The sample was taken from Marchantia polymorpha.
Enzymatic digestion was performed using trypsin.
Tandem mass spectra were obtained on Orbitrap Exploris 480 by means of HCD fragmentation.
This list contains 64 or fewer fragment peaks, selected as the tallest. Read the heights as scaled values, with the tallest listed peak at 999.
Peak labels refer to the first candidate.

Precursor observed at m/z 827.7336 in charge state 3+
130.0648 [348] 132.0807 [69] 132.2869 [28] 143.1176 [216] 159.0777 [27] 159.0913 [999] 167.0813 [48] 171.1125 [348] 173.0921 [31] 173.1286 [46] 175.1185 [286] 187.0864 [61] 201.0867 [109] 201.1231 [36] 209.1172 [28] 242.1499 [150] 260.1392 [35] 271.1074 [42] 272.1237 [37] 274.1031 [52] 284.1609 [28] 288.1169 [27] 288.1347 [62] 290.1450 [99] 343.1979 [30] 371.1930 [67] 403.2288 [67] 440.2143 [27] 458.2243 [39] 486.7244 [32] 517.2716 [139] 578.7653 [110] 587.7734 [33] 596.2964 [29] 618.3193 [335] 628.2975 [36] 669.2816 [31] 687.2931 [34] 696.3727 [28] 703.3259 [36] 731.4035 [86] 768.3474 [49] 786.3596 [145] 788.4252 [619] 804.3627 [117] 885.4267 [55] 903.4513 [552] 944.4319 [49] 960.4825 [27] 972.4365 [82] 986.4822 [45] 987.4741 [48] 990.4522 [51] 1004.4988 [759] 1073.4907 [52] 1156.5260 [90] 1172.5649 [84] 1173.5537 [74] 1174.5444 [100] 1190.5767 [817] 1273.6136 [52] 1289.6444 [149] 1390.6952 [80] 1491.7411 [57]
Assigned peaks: 143.12 is a2, 159.08 is int(TG), 159.09 is imm. W, 171.11 is b2, 173.09 is int(AE-CO), 173.13 is int(TV-CO), 175.12 is y1, 201.09 is int(AE), 201.12 is int(TV), 242.15 is b3, 260.14 is int(TW-CO), 272.12 is int(AAE), 274.10 is int(TDG), 288.12 is int(AES), 288.13 is int(TW), 290.15 is y2, 343.20 is a4, 371.19 is b4, 403.23 is y3, 440.21 is b5-H2O, 458.22 is b5, 517.27 is y4, 618.32 is y5, 628.30 is b7-H2O, 703.33 is b8, 731.40 is y6, 786.36 is b9-H2O, 788.43 is y7, 903.45 is y8, 972.44 is b10-H2O, 986.48 is y9-H2O, 987.47 is y9-NH3, 990.45 is b10, 1004.50 is y9, 1073.49 is b11-H2O, 1172.56 is y10-H2O, 1173.55 is y10-NH3, 1174.54 is b12-H2O, 1190.58 is y10, 1273.61 is b13-H2O, 1289.64 is y11, 1390.70 is y12, 1491.74 is y13
Sequences that fit:
  VAAESSTGTWTTVWTDGLTNLDR (99%)
Molecular formula: C107H165N29O39; Share of listed intensity explained: 84%; Bond coverage: 18 of 22; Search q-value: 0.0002; Organism: Marchantia polymorpha; Peptide ends: one end was not made by the enzyme